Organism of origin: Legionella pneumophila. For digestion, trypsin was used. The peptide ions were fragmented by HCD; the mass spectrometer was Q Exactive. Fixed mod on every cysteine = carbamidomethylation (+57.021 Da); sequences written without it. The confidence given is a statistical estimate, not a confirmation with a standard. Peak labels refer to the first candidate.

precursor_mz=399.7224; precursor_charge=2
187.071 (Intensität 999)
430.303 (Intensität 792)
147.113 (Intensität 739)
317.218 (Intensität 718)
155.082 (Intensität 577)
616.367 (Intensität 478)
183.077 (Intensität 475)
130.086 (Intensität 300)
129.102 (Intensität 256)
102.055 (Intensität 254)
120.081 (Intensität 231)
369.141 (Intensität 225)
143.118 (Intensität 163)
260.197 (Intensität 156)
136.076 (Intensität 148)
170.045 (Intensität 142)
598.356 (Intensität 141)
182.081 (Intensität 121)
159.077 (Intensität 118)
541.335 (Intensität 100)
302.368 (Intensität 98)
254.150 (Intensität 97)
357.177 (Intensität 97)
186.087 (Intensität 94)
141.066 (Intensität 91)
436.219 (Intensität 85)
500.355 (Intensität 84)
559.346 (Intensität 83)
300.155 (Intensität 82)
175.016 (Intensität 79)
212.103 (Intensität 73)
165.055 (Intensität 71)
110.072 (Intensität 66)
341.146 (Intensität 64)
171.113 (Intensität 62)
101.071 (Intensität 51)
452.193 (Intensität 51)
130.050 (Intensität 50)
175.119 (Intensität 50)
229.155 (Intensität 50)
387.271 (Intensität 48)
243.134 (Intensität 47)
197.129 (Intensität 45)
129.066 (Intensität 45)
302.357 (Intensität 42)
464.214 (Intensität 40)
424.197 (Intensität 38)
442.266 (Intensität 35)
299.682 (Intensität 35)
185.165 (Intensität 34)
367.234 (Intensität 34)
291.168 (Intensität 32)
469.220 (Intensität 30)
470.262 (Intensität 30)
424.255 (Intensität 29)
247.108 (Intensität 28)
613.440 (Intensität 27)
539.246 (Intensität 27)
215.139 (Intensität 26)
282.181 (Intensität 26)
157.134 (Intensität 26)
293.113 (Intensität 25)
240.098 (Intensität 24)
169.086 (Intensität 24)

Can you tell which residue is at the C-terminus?
Lysine, K.

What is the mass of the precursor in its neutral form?
Applying (m/z − 1.00728) × 2 yields 797.430 Da.

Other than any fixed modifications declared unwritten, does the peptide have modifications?
Yes, it carries cyclisation to pyroglutamate on the N-terminus.

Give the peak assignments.
int GE at 187.071, y4 at 430.303, y1 at 147.113, y3 at 317.218, a2 at 155.082, y6 at 616.367, b2 at 183.077, y1-NH3 at 130.086, y1-H2O at 129.102, immonium E at 102.055, b4 at 369.141, int LG-CO at 143.118, y2 at 260.197, y6-H2O at 598.356, int GE-CO at 159.077, y5-H2O at 541.335, int GELG at 357.177, y5 at 559.346, int GEL at 300.155, a3 at 212.103, a4 at 341.146, int LG at 171.113, immonium Q at 101.071, int EL at 243.134, int AG at 129.066, b5-H2O at 464.214, y6-H2O++ at 299.682, b6 at 539.246, int EL-CO at 215.139, b3 at 240.098

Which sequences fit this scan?
  (pyro)-QAGELGIK (confidence 99%)